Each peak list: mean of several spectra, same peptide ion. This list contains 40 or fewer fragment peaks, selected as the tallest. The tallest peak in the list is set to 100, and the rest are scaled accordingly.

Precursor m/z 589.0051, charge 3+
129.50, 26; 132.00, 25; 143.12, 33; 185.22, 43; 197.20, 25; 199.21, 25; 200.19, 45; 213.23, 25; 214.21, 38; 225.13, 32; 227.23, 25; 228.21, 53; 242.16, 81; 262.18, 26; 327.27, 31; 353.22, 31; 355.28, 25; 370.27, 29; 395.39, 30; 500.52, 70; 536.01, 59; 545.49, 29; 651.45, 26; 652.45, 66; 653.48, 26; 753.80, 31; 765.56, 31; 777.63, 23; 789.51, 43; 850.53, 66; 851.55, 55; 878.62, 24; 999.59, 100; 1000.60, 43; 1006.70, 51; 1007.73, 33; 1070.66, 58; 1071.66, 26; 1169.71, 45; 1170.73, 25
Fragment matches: {"y(2) +DK": 262.18, "y(5) +YVQ": 652.45, "y(6) +H": 789.51, "y(6)^2": 395.39, "y(8) +PL": 999.59, "y(8)^2": 500.52, "y(9) +A": 1070.66, "y(9)^2": 536.01, "y(10) +V": 1169.71, "b(2) +IQ": 242.16, "b(3) +Q": 370.27, "b(3)-NH3": 353.22, "a(2)": 214.21, "y(5) M+1": 653.48, "y(8) M+1": 1000.60, "y(9) M+1": 1071.66, "y(10) M+1": 1170.73}
Candidate sequences:
1. IQQLIVAPLHYVQDK (0.99)
Monoisotopic mass: 1763.9934 Da
Matched intensity: 50%
Bonds covered: 8 of 14

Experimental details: This sample is of Zea mays origin. Fragmentation by HCD. MS2 resolution: low (0.5 m/z tolerance).